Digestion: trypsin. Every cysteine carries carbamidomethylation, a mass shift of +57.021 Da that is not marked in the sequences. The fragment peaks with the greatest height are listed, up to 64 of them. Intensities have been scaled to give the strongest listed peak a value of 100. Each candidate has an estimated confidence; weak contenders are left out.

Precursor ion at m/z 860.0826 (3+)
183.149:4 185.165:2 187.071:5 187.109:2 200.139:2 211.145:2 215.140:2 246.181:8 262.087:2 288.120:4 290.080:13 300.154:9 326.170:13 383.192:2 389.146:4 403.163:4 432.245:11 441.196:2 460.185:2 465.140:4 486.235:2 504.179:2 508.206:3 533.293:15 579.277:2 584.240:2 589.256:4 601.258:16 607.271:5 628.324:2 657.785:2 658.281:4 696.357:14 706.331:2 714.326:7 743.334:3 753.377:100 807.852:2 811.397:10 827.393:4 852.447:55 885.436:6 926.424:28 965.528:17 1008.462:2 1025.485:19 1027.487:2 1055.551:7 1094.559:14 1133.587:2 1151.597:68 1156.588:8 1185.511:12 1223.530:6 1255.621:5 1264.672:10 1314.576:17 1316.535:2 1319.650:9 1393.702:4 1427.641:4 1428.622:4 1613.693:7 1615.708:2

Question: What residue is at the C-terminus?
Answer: Lysine, i.e. K.

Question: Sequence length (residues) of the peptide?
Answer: 24 residues in total.

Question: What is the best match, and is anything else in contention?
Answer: AKGDNDPLDVCEIGELVGYTGQ(deam)VK, fairly high, 95%

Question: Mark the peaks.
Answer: 183.149 int PL-CO, 187.071 int GE, 200.139 b2, 211.145 int PL, 246.181 y2, 262.087 int CE-CO, 288.120 int TGQ(deam), 290.080 int CE, 300.154 int EIG, 326.170 int DPL, 389.146 int VCE, 403.163 int CEI, 432.245 y4, 441.196 int DPLD, 460.185 int CEIG, 486.235 b5, 504.179 int DVCE, 533.293 y5, 584.240 b6-NH3, 601.258 b6, 657.785 b12²⁺, 696.357 y6, 714.326 b13²⁺, 753.377 y7, 811.397 b8, 852.447 y8, 926.424 b9, 965.528 y9, 1008.462 b10-NH3, 1025.485 b10, 1094.559 y10, 1133.587 y11-H2O, 1151.597 y11, 1185.511 b11, 1264.672 y12, 1314.576 b12, 1393.702 y13, 1427.641 b13, 1613.693 b15

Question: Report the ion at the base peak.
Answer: The annotation at m/z 753.377 is y7, which stands for the last 7 residues (GYTGQVK), charge 1+.